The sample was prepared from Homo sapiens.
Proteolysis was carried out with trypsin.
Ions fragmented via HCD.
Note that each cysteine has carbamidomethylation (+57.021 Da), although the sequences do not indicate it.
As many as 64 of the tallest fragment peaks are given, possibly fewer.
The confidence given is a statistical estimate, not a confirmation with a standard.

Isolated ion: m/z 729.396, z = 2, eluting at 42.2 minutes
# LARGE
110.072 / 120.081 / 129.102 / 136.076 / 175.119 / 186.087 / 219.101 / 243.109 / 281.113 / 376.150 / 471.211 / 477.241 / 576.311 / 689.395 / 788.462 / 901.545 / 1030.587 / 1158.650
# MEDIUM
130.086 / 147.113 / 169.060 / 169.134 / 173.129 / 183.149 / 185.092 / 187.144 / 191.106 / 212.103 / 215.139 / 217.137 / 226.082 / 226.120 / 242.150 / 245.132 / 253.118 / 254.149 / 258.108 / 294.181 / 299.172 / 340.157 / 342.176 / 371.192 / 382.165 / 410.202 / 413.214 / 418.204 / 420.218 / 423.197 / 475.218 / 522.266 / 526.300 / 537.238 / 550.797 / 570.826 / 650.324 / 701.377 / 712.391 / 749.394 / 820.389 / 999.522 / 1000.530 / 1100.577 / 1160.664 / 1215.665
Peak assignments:
ion	m/z
b(2)-17	169.06
y(1)	175.12
b(2)	186.09
QI internal	242.15
QE internal	258.11
b(3)	299.17
IQE internal	371.19
b(4)-17	410.20
y(4)	420.22
y(5)	477.24
y(11)-18^2	570.83
y(6)	576.31
y(7)	689.40
y(8)	788.46
y(9)	901.55
y(10)	1030.59
y(11)	1158.65
Ranked matches:
1) GQIQEIVLVGGSTR selected as M+1, 0.85
Modifications: none
Elemental formula: C62H109N19O21
Bond coverage: 10 of 13
Taxon: Homo sapiens
Observed mass: 1456.777 Da (M+1 peak)